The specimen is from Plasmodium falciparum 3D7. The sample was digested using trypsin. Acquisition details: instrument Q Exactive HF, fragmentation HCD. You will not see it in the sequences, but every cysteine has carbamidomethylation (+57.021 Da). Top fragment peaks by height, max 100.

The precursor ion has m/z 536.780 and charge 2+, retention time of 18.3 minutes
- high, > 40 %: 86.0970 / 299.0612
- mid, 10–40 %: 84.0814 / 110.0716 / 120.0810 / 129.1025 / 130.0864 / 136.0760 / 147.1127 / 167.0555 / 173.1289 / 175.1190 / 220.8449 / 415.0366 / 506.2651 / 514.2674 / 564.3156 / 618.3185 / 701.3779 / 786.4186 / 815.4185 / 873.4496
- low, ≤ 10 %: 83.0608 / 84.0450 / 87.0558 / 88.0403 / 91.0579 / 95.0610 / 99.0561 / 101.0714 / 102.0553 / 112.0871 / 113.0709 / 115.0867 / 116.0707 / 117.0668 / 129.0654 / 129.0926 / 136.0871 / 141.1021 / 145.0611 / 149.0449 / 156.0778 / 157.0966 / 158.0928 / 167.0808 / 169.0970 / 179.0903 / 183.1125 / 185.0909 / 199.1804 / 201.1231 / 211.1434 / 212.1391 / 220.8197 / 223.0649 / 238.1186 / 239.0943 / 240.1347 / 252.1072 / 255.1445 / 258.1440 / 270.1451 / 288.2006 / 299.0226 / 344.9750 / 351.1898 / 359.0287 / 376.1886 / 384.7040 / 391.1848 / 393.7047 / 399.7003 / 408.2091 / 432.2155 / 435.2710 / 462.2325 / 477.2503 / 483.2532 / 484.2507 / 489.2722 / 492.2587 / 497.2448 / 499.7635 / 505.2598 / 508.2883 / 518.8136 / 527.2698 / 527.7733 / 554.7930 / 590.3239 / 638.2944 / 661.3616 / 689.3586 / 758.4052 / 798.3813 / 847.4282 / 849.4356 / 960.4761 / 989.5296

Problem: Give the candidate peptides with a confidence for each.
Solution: GSINHEFLR (99%)

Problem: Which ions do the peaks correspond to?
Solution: 84.0450: imm E-18, 86.0970: imm L/I, 87.0558: imm N, 102.0553: imm E, 110.0716: imm H, 112.0871: imm R-17, 117.0668: a2, 120.0810: imm F, 145.0611: b2, 158.0928: y1-17, 175.1190: y1, 240.1347: b3-18, 258.1440: b3, 288.2006: y2, 351.1898: y5^2, 399.7003: y6-17^2, 408.2091: y6^2, 435.2710: y3, 499.7635: y8-17^2, 527.7733: precursor-18^2, 564.3156: y4, 638.2944: b6, 701.3779: y5, 798.3813: y6-17, 815.4185: y6

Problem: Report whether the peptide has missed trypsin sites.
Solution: Missed cleavages: none.